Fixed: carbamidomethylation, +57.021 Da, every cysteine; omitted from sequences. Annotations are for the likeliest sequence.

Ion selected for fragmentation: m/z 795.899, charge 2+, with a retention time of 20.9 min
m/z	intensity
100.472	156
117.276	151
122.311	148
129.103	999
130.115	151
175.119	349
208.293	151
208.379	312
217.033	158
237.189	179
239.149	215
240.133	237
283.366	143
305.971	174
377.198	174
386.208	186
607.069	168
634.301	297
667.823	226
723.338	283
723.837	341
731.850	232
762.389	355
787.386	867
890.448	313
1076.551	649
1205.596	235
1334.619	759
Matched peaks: 175.12: y1+, 377.20: y3+, 634.30: y5+, 762.39: y6+, 890.45: y7+, 1076.55: y9+, 1205.60: y10+, 1334.62: y11+, 667.82: y11++, 731.85: y12++, 386.21: b3+, 723.34: y12-NH3++, 239.15: b2-H2O+, 240.13: b2-NH3+, 787.39: precursor-NH3++, 723.84: y12-NH3++ isotope
Suggested sequence: KQEESVQKQEAMR
How sure: 0.99
Lower-ranked matches: none in contention
PTMs: none; Theoretical neutral mass: 1589.7832 Da; Share of listed intensity explained: 66%; Neutral mass: 1589.783 Da; Order taken from the database: S5-V6, Q9-E10, A11-M12

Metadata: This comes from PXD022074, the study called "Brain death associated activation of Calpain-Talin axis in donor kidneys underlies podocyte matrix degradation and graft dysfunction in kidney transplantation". The origin of the sample is Homo sapiens. Sample details: run type: fraction series; material: kidney cortex biopsy, pooled; fraction: gel slice 11. Cleavage enzyme: trypsin. Mass spectrometer used: Q Exactive HF.